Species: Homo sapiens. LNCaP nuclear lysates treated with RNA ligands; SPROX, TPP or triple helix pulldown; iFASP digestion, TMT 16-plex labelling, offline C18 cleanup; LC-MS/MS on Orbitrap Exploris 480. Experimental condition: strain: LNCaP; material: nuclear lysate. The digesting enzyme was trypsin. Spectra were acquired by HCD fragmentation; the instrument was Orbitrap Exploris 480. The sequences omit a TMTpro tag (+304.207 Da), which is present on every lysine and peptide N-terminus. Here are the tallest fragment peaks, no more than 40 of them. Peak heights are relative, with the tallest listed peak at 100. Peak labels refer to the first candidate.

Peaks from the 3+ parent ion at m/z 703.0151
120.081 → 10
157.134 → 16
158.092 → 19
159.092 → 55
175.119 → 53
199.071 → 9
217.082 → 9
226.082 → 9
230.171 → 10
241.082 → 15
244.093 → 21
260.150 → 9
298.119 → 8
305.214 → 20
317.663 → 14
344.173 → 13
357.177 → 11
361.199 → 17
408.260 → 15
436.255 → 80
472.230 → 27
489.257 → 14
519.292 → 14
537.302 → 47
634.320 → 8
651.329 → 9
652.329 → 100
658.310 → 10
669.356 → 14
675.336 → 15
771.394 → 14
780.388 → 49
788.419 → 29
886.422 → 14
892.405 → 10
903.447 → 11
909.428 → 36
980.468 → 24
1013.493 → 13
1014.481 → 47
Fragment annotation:
ion	m/z
y(1) +R	175.119
y(2) +W	361.199
y(3) +Q	489.257
y(4) +W	675.336
y(5) +L	788.419
y(6) +D	903.447
y(7) +Q[-17.0265]	1014.481
b(1) +M	436.255
b(2) +T	537.302
b(3) +D	652.329
b(4) +Q	780.388
b(5) +E	909.428
b(6) +A	980.468
y(1)-NH3	158.092
y(2)-NH3	344.173
y(3)-NH3	472.230
y(4)-NH3	658.310
y(5)-NH3	771.394
y(6)-NH3	886.422
b(2)-H2O	519.292
b(3)-H2O	634.320
b(5)-NH3	892.405
a(1)	408.260
internal TD-H2O	199.071
internal TD	217.082
internal DQ	244.093
imm(W)	159.092
intact tag	305.214
Peptide call: MTDQEAIQ[-17.0265]DLWQWR
Confidence: 70%
Lower-ranked matches: none in contention
Precursor neutral mass: 2106.023 Da